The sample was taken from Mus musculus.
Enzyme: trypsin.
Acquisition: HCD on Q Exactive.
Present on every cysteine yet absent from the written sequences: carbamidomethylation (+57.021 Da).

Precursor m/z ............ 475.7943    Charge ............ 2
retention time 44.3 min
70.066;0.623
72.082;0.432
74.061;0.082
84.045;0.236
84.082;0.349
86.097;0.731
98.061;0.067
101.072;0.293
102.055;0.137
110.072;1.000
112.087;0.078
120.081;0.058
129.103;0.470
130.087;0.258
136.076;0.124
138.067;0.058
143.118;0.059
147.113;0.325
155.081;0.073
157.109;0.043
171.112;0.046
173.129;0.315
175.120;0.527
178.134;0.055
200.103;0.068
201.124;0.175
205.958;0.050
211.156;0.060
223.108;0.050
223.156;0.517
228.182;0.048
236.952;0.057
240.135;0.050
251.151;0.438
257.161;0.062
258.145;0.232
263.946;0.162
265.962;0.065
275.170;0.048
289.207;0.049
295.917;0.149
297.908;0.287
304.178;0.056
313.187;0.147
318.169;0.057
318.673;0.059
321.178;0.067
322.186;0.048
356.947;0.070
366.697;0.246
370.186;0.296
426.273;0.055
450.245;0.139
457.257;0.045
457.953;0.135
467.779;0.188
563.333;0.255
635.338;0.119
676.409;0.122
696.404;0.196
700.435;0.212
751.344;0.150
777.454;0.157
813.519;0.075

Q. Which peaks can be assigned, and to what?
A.
147.113: y1
275.170: y2
700.435: y6
813.519: y7
251.151: b2
322.186: b3
450.245: b4
563.333: b5
676.409: b6
129.103: y1-H2O
130.087: y1-NH3
257.161: y2-H2O
258.145: y2-NH3
304.178: b3-H2O
223.156: a2
313.187: internal LAQ
426.273: internal LAQL
84.045: Imm-Q-NH3
84.082: Imm-K-NH3
86.097: Imm-L/I
101.072: Imm-Q
110.072: Imm-H

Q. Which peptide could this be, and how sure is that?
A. HLAQLLQK, probability 0.99

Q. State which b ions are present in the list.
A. b2, b3, b4, b5 and b6.

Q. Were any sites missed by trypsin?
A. No missed sites.

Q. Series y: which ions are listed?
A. y1, y2, y6 and y7.

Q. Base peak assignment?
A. The signal at m/z 110.072 is annotated Imm-H: the immonium ion of histidine.